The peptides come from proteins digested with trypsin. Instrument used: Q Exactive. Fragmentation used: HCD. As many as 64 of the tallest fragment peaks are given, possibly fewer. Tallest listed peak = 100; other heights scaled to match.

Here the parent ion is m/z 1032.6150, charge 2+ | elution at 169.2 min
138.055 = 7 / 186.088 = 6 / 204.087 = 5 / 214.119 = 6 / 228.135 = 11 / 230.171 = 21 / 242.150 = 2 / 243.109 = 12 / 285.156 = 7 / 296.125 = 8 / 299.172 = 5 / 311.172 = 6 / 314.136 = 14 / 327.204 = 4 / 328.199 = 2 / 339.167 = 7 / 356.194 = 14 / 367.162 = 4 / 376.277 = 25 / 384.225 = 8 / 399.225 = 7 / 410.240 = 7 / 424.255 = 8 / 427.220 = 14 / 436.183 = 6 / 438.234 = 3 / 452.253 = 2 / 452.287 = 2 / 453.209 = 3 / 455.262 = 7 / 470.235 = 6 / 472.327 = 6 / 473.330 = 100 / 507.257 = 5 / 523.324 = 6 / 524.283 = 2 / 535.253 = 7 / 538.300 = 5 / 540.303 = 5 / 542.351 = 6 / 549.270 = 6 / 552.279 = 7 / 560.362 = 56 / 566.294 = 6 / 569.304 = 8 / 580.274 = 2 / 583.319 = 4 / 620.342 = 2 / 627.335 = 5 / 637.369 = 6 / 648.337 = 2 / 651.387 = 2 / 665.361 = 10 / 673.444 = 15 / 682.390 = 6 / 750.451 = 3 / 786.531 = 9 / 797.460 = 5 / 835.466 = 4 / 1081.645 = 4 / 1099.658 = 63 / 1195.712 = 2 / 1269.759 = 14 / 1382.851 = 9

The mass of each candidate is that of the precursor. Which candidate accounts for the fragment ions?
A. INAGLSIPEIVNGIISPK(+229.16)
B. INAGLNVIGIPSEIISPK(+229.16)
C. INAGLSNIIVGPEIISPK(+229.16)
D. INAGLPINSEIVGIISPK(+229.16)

B. b and y ions with a match: 8 for A, 13 for B, 8 for C and 8 for D.

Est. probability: 0.99
Fragment ions: internal-NA 186.088; internal-NV 214.119; b2 228.135; cleaved tag 230.171; internal-AGL 242.150; internal-NAG 243.109; internal-GLN 285.156; internal-PSE-H2O 296.125; b3 299.172; internal-PSE 314.136; internal-LNV 327.204; a4 328.199; b4-NH3 339.167; b4 356.194; y1 376.277; internal-GLNV 384.225; internal-IPSE 427.220; b5-NH3 452.253; y2 473.330; internal-PSEII 540.303; y3-H2O 542.351; y3 560.362; b6-NH3 566.294; b6 583.319; internal-PSEIIS 627.335; b7-NH3 665.361; y4 673.444; b7 682.390; y5 786.531; b9-NH3 835.466; y8-H2O 1081.645; y8 1099.658; y9-NH3 1195.712; y10 1269.759; y11 1382.851